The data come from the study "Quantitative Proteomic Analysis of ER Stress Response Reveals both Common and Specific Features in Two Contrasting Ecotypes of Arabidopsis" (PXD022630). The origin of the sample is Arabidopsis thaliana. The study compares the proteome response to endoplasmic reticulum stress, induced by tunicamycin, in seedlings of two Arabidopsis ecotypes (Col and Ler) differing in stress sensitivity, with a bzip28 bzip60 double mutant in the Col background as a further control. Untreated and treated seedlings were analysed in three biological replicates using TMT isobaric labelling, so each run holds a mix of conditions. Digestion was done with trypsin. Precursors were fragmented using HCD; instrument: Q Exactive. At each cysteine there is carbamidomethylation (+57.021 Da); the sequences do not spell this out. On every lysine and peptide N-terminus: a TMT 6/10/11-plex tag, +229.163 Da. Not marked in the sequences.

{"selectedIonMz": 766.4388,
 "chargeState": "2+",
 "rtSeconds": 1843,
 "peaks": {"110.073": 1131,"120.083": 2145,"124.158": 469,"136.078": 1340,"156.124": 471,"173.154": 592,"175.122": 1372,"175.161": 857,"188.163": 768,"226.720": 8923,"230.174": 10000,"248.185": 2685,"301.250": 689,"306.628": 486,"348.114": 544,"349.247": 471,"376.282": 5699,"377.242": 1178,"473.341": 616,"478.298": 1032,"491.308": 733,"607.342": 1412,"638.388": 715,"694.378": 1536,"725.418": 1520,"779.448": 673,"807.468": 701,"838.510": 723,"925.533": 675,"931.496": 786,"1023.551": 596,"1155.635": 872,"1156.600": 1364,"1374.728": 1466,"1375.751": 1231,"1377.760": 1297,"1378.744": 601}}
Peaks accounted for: 120.083 -> immonium F | 230.174 -> cleaved tag | 349.247 -> a1 | 376.282 -> y1 | 377.242 -> b1 | 478.298 -> b2 | 491.308 -> y2 | 607.342 -> b3 | 638.388 -> y3 | 694.378 -> b4 | 725.418 -> y4 | 807.468 -> b5 | 838.510 -> y5 | 925.533 -> y6 | 1023.551 -> b7-18 | 1155.635 -> y8 | 1156.600 -> b8
Interpretation: FTESISFDK
Confidence: near certain
Bonds covered: 8 of 8 | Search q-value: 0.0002 | Observed mass: 1530.863 Da